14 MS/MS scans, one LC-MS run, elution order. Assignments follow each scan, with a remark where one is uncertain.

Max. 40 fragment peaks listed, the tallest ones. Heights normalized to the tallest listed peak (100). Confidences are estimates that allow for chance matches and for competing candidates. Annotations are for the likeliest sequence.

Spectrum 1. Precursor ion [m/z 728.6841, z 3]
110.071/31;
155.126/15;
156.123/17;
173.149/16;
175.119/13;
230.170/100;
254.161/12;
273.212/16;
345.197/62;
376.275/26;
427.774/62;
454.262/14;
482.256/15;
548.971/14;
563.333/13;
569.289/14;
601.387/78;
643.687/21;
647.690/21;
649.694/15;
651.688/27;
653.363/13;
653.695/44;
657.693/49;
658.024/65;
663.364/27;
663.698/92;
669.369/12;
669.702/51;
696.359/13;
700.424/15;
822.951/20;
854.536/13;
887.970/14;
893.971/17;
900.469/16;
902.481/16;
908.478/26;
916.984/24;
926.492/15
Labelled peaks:
- H immonium, 110.071
- tag ion, 230.170
- b1+, 345.197
- y1+, 376.275
- y5++, 427.774
- a2+, 454.262
- b2+, 482.256
- b3+, 569.289
- y3+, 601.387
- y5+, 854.536
Suggested sequence: [TMT6plex]-DHSSS[Phospho]RPSS[Phospho]PRPQK[TMT6plex] (0.30) / [TMT6plex]-DHSS[Phospho]SRPSS[Phospho]PRPQK[TMT6plex] (0.25) / [TMT6plex]-DHSS[Phospho]S[Phospho]RPSSPRPQK[TMT6plex] (0.15) / [TMT6plex]-DHSSSRPS[Phospho]S[Phospho]PRPQK[TMT6plex] (0.15) / something unlisted (0.15)
Too few site-determining ions to place the modification firmly.

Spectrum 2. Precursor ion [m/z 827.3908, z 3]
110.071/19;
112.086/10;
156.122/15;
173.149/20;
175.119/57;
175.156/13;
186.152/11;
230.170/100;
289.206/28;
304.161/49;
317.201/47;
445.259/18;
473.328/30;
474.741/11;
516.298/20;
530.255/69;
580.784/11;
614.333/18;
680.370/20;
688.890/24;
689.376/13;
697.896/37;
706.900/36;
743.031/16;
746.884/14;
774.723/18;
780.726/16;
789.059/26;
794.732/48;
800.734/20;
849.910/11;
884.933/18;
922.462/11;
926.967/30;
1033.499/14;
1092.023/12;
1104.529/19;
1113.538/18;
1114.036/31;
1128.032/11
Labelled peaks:
- H immonium, 110.071
- R-NH3 immonium, 112.086
- y1+, 175.119
- tag ion, 230.170
- a1+, 289.206
- y2+, 304.161
- b1+, 317.201
- y4+, 530.255
- b4+, 614.333
- precursor-H3PO4+++, 794.732
- y12-H3PO4++, 884.933
- b12-H3PO4++, 926.967
- y15-H3PO4++, 1033.499
- b15-H3PO4++, 1104.529
Suggested sequence: [TMT6plex]-SPAEC[Carbamidomethyl]REEHSK[TMT6plex]T[Phospho]PEER (0.85) / [TMT6plex]-SPAEC[Carbamidomethyl]REEHS[Phospho]K[TMT6plex]TPEER (0.05)
Too few site-determining ions to place the modification firmly.
Share of listed intensity explained: 52% | Taxon: Homo sapiens

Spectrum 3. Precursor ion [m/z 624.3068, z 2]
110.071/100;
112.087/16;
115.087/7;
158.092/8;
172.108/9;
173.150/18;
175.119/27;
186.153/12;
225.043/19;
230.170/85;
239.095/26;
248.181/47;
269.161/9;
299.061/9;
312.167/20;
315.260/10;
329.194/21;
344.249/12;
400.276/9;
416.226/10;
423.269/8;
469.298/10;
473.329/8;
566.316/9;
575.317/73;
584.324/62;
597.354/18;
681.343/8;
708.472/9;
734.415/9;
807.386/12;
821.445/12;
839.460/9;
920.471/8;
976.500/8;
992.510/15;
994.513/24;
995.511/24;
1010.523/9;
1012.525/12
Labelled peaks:
- H immonium, 110.071
- R-NH3 immonium, 112.087
- y1-NH3+, 158.092
- y1+, 175.119
- tag ion, 230.170
- y3-NH3+, 312.167
- a1+, 315.260
- y3+, 329.194
- b2+, 400.276
- y4+, 416.226
- b3-H3PO4+, 469.298
- precursor-H3PO4++, 575.317
- b4-H3PO4+, 597.354
- y6+, 681.343
- b5-H3PO4+, 734.415
- y8-H3PO4+, 807.386
- b6-H3PO4+, 821.445
Suggested sequence: [TMT6plex]-LGS[Phospho]QHSPGR (0.99)
Share of listed intensity explained: 55% | Taxon: Homo sapiens

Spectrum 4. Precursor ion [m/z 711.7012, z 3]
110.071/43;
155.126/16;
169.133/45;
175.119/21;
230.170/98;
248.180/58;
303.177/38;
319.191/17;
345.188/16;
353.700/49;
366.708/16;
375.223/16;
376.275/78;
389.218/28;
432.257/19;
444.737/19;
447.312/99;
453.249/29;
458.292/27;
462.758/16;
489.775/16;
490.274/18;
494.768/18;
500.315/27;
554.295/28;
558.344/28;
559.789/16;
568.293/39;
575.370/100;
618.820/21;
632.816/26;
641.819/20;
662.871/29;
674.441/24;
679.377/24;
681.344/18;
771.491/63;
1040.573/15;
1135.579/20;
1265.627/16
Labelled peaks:
- H immonium, 110.071
- tag ion, 230.170
- b3++, 319.191
- b4-H3PO4++, 353.700
- y1+, 376.275
- b5-H3PO4++, 389.218
- y2+, 447.312
- b6-H3PO4++, 453.249
- b2+, 500.315
- y3-NH3+, 558.344
- b8-H3PO4++, 568.293
- y3+, 575.370
- b9-H3PO4++, 632.816
- y4+, 674.441
- b10-H3PO4++, 681.344
- y5+, 771.491
- b8-H3PO4+, 1135.579
Suggested sequence: [TMT6plex]-NRHS[Phospho]AQTEEPVQAK[TMT6plex] (0.99)
Share of listed intensity explained: 60% | Taxon: Homo sapiens

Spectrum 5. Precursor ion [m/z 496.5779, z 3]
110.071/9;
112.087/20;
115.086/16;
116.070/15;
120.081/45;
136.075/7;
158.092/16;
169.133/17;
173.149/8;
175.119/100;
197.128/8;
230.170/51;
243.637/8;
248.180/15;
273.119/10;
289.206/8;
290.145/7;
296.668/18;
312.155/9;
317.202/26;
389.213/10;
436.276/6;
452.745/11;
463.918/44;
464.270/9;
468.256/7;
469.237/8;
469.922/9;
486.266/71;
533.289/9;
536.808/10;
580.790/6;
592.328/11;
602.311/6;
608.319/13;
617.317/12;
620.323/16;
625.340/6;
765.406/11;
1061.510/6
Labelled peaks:
- R-NH3 immonium, 112.087
- F immonium, 120.081
- y1-NH3+, 158.092
- int. PV-CO, 169.133
- y1+, 175.119
- int. PV, 197.128
- tag ion, 230.170
- y4++, 243.637
- y2-NH3+, 273.119
- a1+, 289.206
- y2+, 290.145
- int. PVD, 312.155
- b1+, 317.202
- y3+, 389.213
- a2+, 436.276
- b6-H3PO4++, 452.745
- precursor-H3PO4+++, 463.918
- b2+, 464.270
- y4-H2O+, 468.256
- y4-NH3+, 469.237
- y4+, 486.266
- b3-H3PO4+, 533.289
- b9-H3PO4++, 608.319
- b4-H3PO4+, 620.323
- y5-NH3+, 625.340
Suggested sequence: [TMT6plex]-SFS[Phospho]SQRPVDR (0.65) / [TMT6plex]-SFSS[Phospho]QRPVDR (0.35)
Too few site-determining ions to place the modification firmly.
Taxon: Homo sapiens

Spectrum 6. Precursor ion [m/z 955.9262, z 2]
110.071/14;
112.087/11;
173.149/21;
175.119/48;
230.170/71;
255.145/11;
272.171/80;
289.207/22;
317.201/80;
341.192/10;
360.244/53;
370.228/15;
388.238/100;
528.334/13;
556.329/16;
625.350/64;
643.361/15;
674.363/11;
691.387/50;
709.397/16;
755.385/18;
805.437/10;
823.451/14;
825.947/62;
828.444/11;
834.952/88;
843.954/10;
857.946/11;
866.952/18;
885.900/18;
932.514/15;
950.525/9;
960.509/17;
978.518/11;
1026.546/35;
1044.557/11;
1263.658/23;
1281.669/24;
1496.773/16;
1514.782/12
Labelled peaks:
- H immonium, 110.071
- R-NH3 immonium, 112.087
- y1+, 175.119
- tag ion, 230.170
- y2-NH3+, 255.145
- y2+, 272.171
- a1+, 289.207
- b1+, 317.201
- y3-H3PO4+, 341.192
- a2+, 360.244
- b2-H2O+, 370.228
- b2+, 388.238
- a4+, 528.334
- b4+, 556.329
- b5-H2O+, 625.350
- b5+, 643.361
- y7-H3PO4+, 755.385
- b7-H3PO4+, 823.451
- b8-H3PO4+, 960.509
Suggested sequence: [TMT6plex]-SAPASPT[Phospho]HPGLM[Oxidation]S[Phospho]PR (0.95)
Share of listed intensity explained: 58% | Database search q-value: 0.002 | Taxon: Homo sapiens

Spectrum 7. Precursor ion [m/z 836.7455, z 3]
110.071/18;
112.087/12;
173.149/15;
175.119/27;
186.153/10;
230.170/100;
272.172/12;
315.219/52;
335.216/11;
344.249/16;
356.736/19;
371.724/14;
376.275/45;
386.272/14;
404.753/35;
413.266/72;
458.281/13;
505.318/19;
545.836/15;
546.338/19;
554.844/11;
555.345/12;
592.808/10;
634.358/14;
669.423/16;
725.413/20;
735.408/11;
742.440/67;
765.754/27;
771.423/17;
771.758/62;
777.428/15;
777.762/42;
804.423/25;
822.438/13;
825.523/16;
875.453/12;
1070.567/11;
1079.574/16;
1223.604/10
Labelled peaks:
- R-NH3 immonium, 112.087
- tag ion, 230.170
- y1+, 376.275
- b1+, 386.272
- b5-H3PO4++, 413.266
- y2+, 505.318
- b8-H3PO4++, 554.844
- b8-H3PO4++ M+1, 555.345
- y3+, 634.358
- y4+, 735.408
- y5-H2O+, 804.423
- y5+, 822.438
- b5-H3PO4+, 825.523
Suggested sequence: [TMT6plex]-RSRLT[Phospho]PVSPESS[Phospho]STEEK[TMT6plex] (0.60) / [TMT6plex]-RSRLT[Phospho]PVSPES[Phospho]SSTEEK[TMT6plex] (0.20) / [TMT6plex]-RSRLT[Phospho]PVSPESSS[Phospho]TEEK[TMT6plex] (0.05) / something unlisted (0.15)
Too few site-determining ions to place the modification firmly.
Taxon: Homo sapiens

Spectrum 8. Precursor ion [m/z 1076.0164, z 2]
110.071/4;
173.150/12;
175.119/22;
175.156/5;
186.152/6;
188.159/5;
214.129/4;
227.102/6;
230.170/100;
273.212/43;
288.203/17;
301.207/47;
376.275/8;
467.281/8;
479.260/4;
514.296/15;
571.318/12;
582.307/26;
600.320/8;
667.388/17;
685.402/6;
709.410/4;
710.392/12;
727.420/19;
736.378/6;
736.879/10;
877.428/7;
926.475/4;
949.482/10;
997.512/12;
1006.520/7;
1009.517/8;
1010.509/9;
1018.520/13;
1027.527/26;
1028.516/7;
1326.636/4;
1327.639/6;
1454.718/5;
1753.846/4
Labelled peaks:
- y1+, 175.119
- int. GR, 214.129
- int. PE, 227.102
- tag ion, 230.170
- a1+, 273.212
- y2+, 288.203
- b1+, 301.207
- b3-H3PO4+, 467.281
- y4+, 514.296
- b4-H3PO4+, 582.307
- y6-H2O+, 709.410
- y6-NH3+, 710.392
- y6+, 727.420
- y14++, 736.378
- b8-H3PO4+, 926.475
- b9-H3PO4+, 1027.527
- b12-H3PO4+, 1326.636
- b12-H3PO4+ M+1, 1327.639
- y14-NH3+, 1454.718
Suggested sequence: [TMT6plex]-APS[Phospho]DSSLGTPSDGRPELR (0.95)
Share of listed intensity explained: 68% | Taxon: Homo sapiens

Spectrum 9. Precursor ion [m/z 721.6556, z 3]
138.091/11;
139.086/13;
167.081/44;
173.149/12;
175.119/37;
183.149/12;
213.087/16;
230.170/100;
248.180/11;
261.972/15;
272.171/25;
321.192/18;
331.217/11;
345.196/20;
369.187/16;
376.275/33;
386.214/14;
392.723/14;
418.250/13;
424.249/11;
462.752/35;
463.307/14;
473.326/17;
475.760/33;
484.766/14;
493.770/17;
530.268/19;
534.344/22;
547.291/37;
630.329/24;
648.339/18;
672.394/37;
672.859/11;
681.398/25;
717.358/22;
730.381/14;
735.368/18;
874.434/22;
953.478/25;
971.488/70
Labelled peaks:
- y1+, 175.119
- tag ion, 230.170
- b1+, 331.217
- y3-NH3+, 369.187
- y3+, 386.214
- b2+, 418.250
- y5+, 530.268
- b3+, 547.291
- b4-H2O+, 630.329
- b4+, 648.339
- b5-H3PO4+, 717.358
- y7+, 730.381
- y9+, 874.434
- y10-H2O+, 953.478
- y10+, 971.488
Suggested sequence: [TMT6plex]-TSETS[Phospho]IS[Phospho]PPGSSIGSPNR (0.90) / [TMT6plex]-TSETSIS[Phospho]PPGS[Phospho]SIGSPNR (0.05)
Too few site-determining ions to place the modification firmly.
Share of listed intensity explained: 47% | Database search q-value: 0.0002 | Taxon: Homo sapiens

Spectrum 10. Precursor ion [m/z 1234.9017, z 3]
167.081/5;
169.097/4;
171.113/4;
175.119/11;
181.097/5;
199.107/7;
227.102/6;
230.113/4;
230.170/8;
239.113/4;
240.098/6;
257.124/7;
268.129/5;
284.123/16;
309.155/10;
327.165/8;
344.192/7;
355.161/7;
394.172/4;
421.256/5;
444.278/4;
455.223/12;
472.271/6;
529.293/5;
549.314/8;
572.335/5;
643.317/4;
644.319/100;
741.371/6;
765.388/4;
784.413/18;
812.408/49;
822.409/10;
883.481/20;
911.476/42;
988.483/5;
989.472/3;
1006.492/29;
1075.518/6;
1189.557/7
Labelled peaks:
- int. PA, 169.097
- int. AV, 171.113
- y1+, 175.119
- int. PT-H2O, 181.097
- int. PT, 199.107
- int. PE, 227.102
- int. TQ, 230.113
- tag ion, 230.170
- int. QQ, 257.124
- int. DPA, 284.123
- int. PTQ-H2O, 309.155
- int. PTQ, 327.165
- int. PEQ, 355.161
- y3+, 421.256
- a3+, 444.278
- y8++, 455.223
- b3+, 472.271
- b4+, 529.293
- y4+, 549.314
- b5+, 644.319
- b6+, 741.371
- y6+, 765.388
- a7+, 784.413
- b7+, 812.408
- y7+, 822.409
- a8+, 883.481
- b8+, 911.476
- y9-H2O+, 988.483
- y9-NH3+, 989.472
- y9+, 1006.492
- y10-H3PO4+, 1075.518
- y11-H3PO4+, 1189.557
Suggested sequence: [TMT6plex]-GGQGDPAVPTQQPADPSTPEQQNS[Phospho]PSGSEQFVR (0.90)
Share of listed intensity explained: 92% | Taxon: Homo sapiens

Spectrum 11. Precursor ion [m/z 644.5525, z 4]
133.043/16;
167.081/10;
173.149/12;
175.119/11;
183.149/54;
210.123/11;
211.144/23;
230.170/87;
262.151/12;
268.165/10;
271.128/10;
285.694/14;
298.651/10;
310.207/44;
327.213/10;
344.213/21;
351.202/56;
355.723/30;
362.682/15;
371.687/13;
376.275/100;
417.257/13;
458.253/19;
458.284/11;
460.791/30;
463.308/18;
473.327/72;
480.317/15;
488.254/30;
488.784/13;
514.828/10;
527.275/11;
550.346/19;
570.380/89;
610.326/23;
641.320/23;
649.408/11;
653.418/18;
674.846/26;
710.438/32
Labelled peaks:
- C(cam) immonium, 133.043
- tag ion, 230.170
- y3++, 310.207
- b1+, 344.213
- y1+, 376.275
- b2+, 458.253
- y6++, 488.784
- b3-H3PO4+, 527.275
- y8++, 610.326
- b4-H3PO4+, 641.320
- y9++, 674.846
Suggested sequence: [TMT6plex]-NNS[Phospho]NTC[Carbamidomethyl]NIENELEDSRK[TMT6plex] (0.90) / [TMT6plex]-NNSNT[Phospho]C[Carbamidomethyl]NIENELEDSRK[TMT6plex] (0.10)
Too few site-determining ions to place the modification firmly.
Share of listed intensity explained: 36% | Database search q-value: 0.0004 | Taxon: Homo sapiens

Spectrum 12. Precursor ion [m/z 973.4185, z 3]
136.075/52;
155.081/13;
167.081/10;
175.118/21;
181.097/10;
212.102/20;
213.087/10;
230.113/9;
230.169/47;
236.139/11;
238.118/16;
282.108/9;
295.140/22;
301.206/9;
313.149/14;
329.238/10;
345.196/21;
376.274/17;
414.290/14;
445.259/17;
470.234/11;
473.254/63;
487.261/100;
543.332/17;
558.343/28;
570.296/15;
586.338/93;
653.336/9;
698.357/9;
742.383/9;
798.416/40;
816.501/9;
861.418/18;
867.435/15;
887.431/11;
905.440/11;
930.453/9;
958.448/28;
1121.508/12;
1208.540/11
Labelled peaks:
- Y immonium, 136.075
- int. PG, 155.081
- y1+, 175.118
- int. PGG, 212.102
- int. PD, 213.087
- tag ion, 230.169
- int. PGGT, 313.149
- b1+, 345.196
- a2+, 445.259
- y5-NH3+, 470.234
- b2+, 473.254
- y5+, 487.261
- a3+, 558.343
- y6-H3PO4+, 570.296
- b3+, 586.338
- y8-H3PO4+, 742.383
- b5+, 798.416
- y9-H3PO4+, 905.440
- a6+, 930.453
- b6+, 958.448
- b7+, 1121.508
- b8+, 1208.540
Suggested sequence: [TMT6plex]-DQLPDC[Carbamidomethyl]YSTT[Phospho]PGGTLYATT[Phospho]PGGTR (0.55) / [TMT6plex]-DQLPDC[Carbamidomethyl]YSTTPGGT[Phospho]LYATT[Phospho]PGGTR (0.20) / [TMT6plex]-DQLPDC[Carbamidomethyl]YST[Phospho]TPGGTLYATT[Phospho]PGGTR (0.15)
Too few site-determining ions to place the modification firmly.
Taxon: Homo sapiens

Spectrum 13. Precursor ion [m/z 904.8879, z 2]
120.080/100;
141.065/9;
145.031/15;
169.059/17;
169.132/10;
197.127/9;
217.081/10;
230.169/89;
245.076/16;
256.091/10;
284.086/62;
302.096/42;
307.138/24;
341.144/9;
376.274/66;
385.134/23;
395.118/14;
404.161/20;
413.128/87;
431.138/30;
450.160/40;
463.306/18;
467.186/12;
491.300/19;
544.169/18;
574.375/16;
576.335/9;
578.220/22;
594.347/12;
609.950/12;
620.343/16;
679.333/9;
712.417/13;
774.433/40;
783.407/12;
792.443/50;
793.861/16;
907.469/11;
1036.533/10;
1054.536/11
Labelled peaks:
- F immonium, 120.080
- b2-H3PO4+, 169.059
- int. DE-CO, 217.081
- tag ion, 230.169
- int. DE, 245.076
- b3-H3PO4+, 284.086
- int. GDE, 302.096
- y1+, 376.274
- b4-H3PO4+, 413.128
- y2+, 463.306
- b5-H3PO4+, 544.169
- y3-H2O+, 576.335
- y3+, 594.347
- y5-H2O+, 774.433
- y5+, 792.443
- y6+, 907.469
- y7-H2O+, 1036.533
- y7+, 1054.536
Suggested sequence: [Acetyl]-S[Phospho]GDEMIFDPTMSK[TMT6plex] (0.99)
Share of listed intensity explained: 65% | Taxon: Homo sapiens

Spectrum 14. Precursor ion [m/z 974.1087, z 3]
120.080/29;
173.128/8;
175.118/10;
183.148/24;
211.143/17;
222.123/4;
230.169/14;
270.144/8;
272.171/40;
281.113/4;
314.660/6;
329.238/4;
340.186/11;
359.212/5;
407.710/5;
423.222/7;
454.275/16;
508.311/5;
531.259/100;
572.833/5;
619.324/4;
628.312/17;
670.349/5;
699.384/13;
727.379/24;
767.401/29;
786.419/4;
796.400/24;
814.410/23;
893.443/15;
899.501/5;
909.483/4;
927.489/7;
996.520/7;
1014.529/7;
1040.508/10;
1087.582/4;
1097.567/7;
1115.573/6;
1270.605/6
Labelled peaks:
- F immonium, 120.080
- y1+, 175.118
- int. PL-CO, 183.148
- int. PL, 211.143
- tag ion, 230.169
- y2+, 272.171
- int. PLE, 340.186
- b1+, 359.212
- y4-H3PO4+, 454.275
- b3+, 531.259
- b4+, 628.312
- y6-H3PO4+, 670.349
- a5+, 699.384
- b5+, 727.379
- y7-H3PO4+, 767.401
- a6+, 786.419
- b6-H2O+, 796.400
- b6+, 814.410
- a7+, 899.501
- b7-H2O+, 909.483
- b7+, 927.489
- b8-H2O+, 996.520
- b8+, 1014.529
- a9+, 1087.582
- b9-H2O+, 1097.567
- b9+, 1115.573
Suggested sequence: [TMT6plex]-EGDPVSLSTPLETEFGS[Phospho]PSELS[Phospho]PR (0.80) / [TMT6plex]-EGDPVSLSTPLET[Phospho]EFGSPSELS[Phospho]PR (0.15)
Too few site-determining ions to place the modification firmly.
Taxon: Homo sapiens

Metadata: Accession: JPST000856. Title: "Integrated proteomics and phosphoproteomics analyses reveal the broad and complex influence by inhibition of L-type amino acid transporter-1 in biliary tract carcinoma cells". The biological source of the sample is Homo sapiens. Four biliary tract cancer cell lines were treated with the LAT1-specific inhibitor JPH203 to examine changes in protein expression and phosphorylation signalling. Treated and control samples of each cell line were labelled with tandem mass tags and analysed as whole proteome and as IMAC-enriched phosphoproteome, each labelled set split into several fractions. Recorded for this sample: strain: HuCCT1; material: biliary tract cancer cells; extract: IMAC phosphopeptide enrichment. Proteins were cut into peptides with trypsin. The peptides were measured on Q Exactive.